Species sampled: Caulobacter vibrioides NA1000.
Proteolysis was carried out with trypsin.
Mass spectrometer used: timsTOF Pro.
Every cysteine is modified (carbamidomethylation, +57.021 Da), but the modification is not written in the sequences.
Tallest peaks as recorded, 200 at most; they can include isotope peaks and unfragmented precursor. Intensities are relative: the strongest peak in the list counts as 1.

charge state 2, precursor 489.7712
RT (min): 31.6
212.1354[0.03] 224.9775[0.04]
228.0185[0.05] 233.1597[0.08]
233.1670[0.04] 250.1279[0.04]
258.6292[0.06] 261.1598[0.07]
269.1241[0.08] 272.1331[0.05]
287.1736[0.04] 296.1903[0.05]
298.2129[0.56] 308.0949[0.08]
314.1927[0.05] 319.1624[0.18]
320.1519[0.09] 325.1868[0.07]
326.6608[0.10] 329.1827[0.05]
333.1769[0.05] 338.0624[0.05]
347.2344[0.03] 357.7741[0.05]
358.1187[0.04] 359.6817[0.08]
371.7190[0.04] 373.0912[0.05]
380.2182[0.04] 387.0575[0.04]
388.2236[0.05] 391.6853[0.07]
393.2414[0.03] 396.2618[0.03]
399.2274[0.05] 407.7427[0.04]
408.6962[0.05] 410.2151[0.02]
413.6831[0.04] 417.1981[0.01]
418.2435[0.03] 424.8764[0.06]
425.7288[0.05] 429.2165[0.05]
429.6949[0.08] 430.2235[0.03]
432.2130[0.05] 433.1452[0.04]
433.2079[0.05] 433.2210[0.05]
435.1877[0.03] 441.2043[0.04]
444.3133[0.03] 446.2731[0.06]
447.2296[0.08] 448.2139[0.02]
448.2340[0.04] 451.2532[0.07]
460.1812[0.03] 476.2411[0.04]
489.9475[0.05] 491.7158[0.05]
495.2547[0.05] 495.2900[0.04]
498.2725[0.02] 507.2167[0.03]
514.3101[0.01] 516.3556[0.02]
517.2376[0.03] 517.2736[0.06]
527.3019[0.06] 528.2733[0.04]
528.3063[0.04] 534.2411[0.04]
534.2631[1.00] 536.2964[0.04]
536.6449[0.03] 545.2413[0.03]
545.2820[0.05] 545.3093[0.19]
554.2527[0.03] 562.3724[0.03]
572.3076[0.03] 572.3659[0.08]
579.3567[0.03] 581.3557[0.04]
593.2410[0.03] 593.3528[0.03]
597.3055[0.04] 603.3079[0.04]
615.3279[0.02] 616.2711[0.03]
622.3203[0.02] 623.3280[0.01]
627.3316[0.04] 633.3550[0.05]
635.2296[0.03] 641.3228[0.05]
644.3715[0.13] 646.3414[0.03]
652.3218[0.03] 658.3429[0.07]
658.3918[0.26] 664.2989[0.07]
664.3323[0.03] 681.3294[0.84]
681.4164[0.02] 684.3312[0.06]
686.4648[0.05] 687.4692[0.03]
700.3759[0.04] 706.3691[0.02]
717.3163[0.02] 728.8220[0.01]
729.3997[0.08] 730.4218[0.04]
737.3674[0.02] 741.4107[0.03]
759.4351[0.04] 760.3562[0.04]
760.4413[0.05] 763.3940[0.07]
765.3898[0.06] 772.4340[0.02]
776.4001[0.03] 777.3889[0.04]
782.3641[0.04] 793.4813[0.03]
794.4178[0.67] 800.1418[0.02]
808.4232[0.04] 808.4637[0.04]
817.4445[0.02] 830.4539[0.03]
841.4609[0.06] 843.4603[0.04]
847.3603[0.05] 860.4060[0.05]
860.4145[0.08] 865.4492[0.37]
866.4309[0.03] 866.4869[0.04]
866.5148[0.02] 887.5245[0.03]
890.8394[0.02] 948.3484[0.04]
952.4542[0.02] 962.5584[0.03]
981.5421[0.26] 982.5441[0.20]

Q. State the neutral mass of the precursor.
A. 977.528 Da, which is the difference m/z − 1.00728 multiplied by 2.

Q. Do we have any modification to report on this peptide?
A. The answer is no.

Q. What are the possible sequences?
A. IALFSQSGR - near certain

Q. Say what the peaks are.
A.
y4 447.23
y5 534.26
y6 681.33
y7 794.42
y8 865.45
b3 298.21
y4-18 429.22
y5-17 517.24
y5-18^2+ 258.63
y6-17 664.30
y7-18 776.40
y7-17 777.39
b7-18 729.40
int(LF) 261.16
y4-18 isotope 430.22
y4 isotope 448.23

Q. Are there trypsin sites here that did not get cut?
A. There are none.

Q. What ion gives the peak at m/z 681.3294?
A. At m/z 681.3294 the ion is y6, which denotes the last 6 residues (FSQSGR), charge 1+.

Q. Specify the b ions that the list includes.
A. b3.